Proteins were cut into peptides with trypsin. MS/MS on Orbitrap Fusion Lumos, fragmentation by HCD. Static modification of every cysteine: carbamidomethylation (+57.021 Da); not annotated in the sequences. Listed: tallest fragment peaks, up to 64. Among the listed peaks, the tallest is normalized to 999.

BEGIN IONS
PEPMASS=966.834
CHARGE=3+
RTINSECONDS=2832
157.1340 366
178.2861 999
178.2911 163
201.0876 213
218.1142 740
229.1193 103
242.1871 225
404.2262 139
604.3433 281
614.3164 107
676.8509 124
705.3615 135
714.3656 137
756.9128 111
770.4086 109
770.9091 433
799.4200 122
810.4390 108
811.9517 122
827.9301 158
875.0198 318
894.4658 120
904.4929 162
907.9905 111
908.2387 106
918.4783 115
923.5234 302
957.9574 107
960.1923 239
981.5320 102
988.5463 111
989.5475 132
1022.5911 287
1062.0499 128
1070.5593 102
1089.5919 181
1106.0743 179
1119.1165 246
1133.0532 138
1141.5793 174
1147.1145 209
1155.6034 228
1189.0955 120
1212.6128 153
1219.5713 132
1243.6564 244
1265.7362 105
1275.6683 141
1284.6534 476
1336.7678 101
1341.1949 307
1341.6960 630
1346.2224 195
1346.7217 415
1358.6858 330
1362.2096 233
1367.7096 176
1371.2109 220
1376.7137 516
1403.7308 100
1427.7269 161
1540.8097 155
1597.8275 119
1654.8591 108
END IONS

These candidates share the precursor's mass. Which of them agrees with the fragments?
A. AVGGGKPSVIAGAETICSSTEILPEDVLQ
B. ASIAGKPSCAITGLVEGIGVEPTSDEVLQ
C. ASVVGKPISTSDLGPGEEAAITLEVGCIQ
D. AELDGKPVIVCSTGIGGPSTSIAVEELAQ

(D)
Looking at matched b and y ions, we get 2 for A, 1 for B, 1 for C and 21 for D.

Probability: 99%
Fragment annotation: y2 218.11, b27²⁺+i 1341.70, b28²⁺ 1376.71, b26²⁺ 1284.65, b15²⁺ 770.91, y14 1358.69, b27²⁺ 1341.19, b9 923.52, b10 1022.59, b24²⁺ 1155.60, b2 201.09, b23²⁺ 1106.07, b28-H2O²⁺ 1367.71, b14 1427.73, b17²⁺ 827.93, b15 1540.81, b14²⁺ 714.37, b14-H2O²⁺ 705.36, b22-NH3²⁺ 1062.05, b13-H2O²⁺ 676.85, b16²⁺ 799.42, b16 1597.83, b17 1654.86, b8 810.44, b6 614.32, int. LD 229.12, b22²⁺ 1070.56